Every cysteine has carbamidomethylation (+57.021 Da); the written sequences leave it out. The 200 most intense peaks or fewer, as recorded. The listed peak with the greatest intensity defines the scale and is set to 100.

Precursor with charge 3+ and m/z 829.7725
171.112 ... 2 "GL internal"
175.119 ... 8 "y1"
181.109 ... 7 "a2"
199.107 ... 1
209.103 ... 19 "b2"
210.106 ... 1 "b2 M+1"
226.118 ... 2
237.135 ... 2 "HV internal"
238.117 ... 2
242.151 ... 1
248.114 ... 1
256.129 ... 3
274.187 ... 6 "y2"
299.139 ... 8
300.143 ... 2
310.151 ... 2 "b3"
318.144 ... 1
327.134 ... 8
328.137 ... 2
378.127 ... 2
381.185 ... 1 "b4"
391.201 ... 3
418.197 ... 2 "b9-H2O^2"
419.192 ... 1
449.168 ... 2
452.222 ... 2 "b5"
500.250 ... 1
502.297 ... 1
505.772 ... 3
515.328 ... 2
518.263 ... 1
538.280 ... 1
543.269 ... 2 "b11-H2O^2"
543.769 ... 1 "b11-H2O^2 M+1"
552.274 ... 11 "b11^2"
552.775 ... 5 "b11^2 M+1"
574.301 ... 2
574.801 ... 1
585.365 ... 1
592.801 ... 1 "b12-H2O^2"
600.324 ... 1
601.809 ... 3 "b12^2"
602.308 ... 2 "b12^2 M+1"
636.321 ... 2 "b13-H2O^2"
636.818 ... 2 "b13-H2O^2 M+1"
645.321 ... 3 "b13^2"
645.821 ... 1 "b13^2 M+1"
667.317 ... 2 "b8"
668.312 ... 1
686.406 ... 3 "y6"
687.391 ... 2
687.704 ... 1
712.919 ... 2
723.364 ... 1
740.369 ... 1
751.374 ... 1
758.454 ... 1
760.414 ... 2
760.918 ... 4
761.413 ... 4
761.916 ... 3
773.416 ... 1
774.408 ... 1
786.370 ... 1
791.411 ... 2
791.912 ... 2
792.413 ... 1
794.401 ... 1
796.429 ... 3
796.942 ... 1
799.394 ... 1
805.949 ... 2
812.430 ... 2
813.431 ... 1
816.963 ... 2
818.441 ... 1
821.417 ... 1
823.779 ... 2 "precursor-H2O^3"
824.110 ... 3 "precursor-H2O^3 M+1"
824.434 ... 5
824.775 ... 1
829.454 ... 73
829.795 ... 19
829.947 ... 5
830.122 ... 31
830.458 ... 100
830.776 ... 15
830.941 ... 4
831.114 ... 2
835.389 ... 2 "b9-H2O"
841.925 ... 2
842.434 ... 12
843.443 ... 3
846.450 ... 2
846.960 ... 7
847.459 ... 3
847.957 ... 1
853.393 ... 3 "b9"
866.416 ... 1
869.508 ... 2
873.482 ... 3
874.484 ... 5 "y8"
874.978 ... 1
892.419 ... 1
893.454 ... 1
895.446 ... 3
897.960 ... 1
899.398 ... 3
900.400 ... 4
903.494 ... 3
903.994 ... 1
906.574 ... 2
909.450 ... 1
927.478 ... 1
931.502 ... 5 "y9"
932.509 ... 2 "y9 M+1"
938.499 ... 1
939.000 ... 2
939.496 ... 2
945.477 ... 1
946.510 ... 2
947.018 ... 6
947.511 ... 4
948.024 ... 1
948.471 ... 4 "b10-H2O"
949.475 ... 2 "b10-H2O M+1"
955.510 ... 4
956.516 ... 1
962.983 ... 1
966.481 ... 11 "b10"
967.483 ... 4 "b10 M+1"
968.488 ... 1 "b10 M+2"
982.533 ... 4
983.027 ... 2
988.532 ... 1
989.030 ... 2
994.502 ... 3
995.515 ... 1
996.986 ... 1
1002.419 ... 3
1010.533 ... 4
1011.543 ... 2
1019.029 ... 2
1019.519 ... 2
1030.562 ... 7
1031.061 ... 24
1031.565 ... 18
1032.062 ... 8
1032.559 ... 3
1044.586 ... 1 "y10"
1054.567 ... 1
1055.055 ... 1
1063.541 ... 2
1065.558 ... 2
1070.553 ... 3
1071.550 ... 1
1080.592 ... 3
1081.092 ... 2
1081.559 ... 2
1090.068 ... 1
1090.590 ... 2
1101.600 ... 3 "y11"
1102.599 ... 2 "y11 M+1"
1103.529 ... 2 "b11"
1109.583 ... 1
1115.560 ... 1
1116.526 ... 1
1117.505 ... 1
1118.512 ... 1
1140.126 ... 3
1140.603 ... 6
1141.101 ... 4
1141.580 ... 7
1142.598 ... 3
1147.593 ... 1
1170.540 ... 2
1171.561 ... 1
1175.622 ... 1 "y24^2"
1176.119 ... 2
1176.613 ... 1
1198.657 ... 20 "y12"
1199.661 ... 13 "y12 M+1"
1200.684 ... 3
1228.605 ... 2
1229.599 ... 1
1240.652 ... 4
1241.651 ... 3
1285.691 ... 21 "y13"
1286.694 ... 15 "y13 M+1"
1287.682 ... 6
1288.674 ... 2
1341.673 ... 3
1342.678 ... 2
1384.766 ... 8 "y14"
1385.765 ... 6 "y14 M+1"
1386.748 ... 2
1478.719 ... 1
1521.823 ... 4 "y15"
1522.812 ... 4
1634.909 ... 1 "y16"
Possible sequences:
  HATAAGASWLHVSPGLGTSPFAPVR, 90%
Modified residues: none
Elemental formula: C113H171N33O31
Calculated mass: 2486.2819 Da
Precursor mass error: +5.5 ppm
Matched intensity: 28%
Bond coverage: 18 of 24
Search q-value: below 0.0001
Protein match: Calcineurin-like phosphoesterase domain-containing protein (FRAAL6544, Q0RBL7)
Position in protein: 248-272
Species: Frankia alni
Measured neutral mass: 2486.296 Da

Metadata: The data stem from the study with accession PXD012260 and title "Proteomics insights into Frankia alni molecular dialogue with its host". The sample was obtained from Frankia alni ACN14a. Conditions of this sample: strain: ACN14a. Protein digestion was performed with trypsin. The mass spectrometer was Q Exactive.